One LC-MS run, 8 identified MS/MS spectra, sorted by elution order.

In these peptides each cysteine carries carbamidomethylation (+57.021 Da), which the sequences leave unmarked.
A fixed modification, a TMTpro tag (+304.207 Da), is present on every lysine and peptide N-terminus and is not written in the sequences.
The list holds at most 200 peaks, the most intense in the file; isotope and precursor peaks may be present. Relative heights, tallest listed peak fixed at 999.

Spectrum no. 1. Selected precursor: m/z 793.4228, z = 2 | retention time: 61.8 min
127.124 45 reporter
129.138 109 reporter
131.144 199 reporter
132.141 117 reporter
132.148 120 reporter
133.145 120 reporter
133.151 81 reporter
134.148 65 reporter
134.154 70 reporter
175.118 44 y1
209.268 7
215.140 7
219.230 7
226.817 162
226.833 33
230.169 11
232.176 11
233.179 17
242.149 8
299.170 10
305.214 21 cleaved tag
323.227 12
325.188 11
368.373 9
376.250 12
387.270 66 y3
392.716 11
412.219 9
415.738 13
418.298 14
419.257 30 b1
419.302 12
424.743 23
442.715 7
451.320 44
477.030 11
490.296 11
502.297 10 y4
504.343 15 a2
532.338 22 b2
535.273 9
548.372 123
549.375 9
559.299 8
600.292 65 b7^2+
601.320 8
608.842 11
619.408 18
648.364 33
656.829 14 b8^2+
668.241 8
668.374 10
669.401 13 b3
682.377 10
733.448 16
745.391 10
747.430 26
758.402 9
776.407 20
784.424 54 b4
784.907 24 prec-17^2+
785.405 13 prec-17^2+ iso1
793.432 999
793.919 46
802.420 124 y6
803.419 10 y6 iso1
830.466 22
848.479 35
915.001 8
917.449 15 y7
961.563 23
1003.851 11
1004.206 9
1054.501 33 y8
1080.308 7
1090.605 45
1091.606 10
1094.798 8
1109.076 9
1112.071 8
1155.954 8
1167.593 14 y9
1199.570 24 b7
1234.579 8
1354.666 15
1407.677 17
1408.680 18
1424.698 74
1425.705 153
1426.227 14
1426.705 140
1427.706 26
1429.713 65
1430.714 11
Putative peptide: NIHDWNDLVR (very high)
PTMs: only the fixed ones; Explained intensity: 37%

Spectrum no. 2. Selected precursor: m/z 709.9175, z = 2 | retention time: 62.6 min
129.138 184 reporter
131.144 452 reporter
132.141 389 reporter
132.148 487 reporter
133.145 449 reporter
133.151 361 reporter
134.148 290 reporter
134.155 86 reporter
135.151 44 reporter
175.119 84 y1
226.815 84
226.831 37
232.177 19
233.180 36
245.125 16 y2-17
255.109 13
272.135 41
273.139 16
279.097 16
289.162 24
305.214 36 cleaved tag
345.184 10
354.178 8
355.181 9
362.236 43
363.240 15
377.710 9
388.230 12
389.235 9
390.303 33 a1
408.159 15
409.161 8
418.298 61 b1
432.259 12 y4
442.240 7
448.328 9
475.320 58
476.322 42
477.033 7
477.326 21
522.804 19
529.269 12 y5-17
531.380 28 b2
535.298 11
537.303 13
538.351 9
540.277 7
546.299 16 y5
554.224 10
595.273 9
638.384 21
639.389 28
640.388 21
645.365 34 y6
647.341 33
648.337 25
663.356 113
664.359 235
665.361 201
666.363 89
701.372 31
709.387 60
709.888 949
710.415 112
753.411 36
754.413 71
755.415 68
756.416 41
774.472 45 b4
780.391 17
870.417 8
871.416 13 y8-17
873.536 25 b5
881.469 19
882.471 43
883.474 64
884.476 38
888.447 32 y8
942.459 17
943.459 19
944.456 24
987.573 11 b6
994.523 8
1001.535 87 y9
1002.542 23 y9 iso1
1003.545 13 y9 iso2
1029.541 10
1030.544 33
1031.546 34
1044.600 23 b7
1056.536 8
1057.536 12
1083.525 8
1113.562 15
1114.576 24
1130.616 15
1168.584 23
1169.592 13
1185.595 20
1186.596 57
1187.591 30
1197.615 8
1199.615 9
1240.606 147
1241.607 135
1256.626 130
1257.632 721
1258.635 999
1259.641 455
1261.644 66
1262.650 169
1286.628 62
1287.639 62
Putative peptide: IINEVNGISR (high)
PTMs: only the fixed ones; Explained intensity: 35%
Likely co-fragmented peptide: GIYDQFVNR, 2+, precursor 708.38. Ions: y2 289.162, y3 388.230, b2 475.320, y4 535.298, b3 638.384, y5 663.356, b4 753.411, b5 881.469

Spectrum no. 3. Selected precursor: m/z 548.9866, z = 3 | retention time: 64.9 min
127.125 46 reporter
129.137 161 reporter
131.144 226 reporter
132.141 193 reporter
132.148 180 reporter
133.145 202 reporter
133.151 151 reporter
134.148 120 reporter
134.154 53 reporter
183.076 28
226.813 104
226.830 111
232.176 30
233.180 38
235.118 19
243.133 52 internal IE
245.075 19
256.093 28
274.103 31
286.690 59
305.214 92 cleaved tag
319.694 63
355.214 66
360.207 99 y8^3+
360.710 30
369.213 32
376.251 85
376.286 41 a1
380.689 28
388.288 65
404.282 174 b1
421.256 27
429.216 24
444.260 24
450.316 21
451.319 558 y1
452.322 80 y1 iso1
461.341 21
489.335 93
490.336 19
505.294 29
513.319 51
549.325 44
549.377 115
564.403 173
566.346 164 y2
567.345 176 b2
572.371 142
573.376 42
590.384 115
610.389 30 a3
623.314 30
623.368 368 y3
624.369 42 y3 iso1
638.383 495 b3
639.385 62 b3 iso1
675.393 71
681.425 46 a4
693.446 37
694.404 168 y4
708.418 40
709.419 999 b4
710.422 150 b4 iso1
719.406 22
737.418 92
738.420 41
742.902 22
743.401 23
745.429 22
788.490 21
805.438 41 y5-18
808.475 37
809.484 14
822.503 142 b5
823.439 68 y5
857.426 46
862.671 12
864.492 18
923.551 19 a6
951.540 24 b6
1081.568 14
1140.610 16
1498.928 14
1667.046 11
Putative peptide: VYAAIEAGDK (very high)
PTMs: only the fixed ones; Explained intensity: 70%
Likely co-fragmented peptide: EALGLPHSDVFR, 3+, precursor 548.97. Ions: y3 421.256, b2 505.294, y5 623.314, y7 857.426, y10 1140.610

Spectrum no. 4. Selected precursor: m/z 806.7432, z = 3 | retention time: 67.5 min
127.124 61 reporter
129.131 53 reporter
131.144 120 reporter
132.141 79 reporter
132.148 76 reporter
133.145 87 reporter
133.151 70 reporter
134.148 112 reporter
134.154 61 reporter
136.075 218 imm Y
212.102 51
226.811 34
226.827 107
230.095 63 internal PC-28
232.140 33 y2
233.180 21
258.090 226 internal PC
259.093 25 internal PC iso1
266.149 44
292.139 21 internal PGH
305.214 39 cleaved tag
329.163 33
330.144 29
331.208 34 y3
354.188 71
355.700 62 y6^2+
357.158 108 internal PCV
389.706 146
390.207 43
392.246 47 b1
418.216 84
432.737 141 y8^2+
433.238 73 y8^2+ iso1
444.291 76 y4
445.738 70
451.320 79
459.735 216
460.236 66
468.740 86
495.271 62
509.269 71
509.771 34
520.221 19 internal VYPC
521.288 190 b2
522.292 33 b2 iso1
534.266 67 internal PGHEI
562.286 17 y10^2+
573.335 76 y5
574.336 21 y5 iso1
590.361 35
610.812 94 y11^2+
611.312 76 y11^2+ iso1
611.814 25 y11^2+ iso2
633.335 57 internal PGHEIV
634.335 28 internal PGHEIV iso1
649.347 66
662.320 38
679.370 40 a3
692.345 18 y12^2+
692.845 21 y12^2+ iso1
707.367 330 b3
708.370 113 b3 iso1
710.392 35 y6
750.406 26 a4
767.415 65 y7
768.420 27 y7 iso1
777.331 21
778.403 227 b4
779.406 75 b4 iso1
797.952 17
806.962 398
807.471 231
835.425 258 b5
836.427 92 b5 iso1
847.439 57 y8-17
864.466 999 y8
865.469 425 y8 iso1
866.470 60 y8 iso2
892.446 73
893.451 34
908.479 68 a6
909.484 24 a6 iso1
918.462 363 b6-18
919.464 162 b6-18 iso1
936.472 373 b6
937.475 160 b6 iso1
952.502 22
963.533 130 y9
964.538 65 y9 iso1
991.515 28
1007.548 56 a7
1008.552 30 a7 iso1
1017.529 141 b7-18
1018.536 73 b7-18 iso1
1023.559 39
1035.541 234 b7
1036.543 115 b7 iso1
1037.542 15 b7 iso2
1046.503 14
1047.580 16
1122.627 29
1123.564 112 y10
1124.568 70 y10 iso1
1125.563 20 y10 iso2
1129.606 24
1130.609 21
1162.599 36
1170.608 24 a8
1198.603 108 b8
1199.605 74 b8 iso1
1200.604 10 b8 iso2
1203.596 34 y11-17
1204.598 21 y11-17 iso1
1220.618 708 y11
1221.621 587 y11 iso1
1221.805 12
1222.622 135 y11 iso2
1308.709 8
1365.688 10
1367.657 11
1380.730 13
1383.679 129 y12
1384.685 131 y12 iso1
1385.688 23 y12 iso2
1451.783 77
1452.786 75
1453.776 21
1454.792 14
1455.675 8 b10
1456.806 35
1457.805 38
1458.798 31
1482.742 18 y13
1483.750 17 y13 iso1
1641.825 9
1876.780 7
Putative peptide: SEWAGTVYPCVPGHEIVGR (very high)
PTMs: only the fixed ones; Explained intensity: 77%
Likely co-fragmented peptide: WVSEGALDK, 2+, precursor 806.96. Ions: y1 451.320, b2 590.361, y7 1023.559, b7 1047.580, y8 1122.627, b8 1162.599

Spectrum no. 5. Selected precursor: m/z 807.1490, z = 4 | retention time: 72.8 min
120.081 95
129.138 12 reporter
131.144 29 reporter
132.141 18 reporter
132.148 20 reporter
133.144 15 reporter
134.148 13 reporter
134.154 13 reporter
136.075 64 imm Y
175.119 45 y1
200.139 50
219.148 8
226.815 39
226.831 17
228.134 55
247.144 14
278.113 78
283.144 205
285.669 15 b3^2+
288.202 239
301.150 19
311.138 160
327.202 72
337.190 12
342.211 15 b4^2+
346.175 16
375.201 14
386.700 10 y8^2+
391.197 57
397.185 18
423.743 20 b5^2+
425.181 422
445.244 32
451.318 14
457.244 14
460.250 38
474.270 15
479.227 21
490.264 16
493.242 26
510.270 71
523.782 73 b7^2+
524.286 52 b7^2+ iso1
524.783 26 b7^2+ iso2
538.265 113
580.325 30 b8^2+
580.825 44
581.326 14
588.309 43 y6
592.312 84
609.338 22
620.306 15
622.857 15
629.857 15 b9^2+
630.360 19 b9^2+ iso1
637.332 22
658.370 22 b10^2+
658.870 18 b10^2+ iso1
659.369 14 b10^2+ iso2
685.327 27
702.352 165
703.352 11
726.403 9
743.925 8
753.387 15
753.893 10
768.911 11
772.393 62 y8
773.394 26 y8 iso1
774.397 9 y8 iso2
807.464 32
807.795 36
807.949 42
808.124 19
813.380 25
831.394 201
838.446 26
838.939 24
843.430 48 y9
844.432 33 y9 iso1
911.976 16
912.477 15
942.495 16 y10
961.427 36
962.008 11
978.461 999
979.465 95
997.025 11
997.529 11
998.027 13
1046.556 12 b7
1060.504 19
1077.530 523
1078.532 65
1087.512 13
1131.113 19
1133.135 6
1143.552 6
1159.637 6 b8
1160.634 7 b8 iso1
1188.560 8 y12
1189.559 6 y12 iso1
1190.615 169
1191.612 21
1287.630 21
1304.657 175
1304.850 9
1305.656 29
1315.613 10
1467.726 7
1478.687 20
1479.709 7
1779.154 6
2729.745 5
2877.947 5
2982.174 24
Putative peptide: GAHIYAEIVGYGATSDGADMVAPSGEGAVR (high)
PTMs: only the fixed ones; Explained intensity: 14%

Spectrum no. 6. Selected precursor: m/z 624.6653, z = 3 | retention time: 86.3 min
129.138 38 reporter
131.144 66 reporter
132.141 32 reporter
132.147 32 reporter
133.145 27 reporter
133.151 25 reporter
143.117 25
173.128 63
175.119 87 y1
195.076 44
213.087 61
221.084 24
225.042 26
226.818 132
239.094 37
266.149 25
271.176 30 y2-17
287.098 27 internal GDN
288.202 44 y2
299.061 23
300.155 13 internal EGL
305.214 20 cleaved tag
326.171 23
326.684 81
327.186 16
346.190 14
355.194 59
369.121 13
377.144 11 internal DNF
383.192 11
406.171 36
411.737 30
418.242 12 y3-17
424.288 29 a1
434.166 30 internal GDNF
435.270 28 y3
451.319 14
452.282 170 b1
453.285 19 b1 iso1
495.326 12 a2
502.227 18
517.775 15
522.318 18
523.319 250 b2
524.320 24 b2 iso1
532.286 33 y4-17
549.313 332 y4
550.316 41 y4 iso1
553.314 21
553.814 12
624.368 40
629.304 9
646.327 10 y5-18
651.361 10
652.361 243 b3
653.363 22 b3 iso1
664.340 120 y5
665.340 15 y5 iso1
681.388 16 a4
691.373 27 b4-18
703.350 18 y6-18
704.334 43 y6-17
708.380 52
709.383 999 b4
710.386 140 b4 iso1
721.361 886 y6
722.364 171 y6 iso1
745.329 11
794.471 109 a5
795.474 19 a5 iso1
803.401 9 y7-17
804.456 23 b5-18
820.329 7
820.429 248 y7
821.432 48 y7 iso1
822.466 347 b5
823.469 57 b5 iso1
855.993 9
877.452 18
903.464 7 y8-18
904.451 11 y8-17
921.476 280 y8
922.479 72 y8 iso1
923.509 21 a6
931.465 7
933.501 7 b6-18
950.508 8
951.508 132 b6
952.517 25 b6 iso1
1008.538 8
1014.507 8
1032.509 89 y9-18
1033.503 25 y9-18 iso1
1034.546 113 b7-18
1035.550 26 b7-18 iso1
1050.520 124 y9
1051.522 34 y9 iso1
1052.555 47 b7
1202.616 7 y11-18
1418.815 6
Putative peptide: FAEGLETVGDNFLR (very high)
PTMs: only the fixed ones; Explained intensity: 85%

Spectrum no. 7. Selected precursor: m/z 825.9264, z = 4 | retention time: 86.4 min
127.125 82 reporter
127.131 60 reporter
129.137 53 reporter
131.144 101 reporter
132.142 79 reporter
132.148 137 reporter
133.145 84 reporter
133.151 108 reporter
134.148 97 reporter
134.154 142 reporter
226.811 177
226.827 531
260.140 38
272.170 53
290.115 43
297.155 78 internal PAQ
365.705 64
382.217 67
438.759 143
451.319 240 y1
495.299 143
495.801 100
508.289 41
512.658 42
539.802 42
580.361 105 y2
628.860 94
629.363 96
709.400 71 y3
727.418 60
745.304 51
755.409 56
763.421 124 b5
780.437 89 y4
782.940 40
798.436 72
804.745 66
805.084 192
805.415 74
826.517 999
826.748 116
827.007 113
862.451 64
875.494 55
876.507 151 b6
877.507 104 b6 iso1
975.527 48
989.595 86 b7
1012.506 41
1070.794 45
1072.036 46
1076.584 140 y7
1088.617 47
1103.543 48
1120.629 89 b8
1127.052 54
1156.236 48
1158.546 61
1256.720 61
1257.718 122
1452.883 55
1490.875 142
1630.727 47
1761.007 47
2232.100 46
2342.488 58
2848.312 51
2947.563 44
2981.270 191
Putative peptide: TQTGALIMIFDSADGAADAAPAQAEEK (high)
PTMs: only the fixed ones; Explained intensity: 31%

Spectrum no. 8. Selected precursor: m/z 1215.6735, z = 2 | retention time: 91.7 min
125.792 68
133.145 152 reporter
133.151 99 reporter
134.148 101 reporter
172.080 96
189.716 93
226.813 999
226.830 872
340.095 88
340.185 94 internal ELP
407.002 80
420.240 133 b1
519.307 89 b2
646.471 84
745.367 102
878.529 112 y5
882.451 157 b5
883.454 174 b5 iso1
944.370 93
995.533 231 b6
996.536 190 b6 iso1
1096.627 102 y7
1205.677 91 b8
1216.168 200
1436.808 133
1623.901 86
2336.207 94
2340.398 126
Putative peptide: DVFSELPLEFAVEAQK (high)
PTMs: only the fixed ones; Explained intensity: 35%

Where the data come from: Enzyme used for proteolysis: trypsin. Data were collected on Orbitrap Fusion Lumos.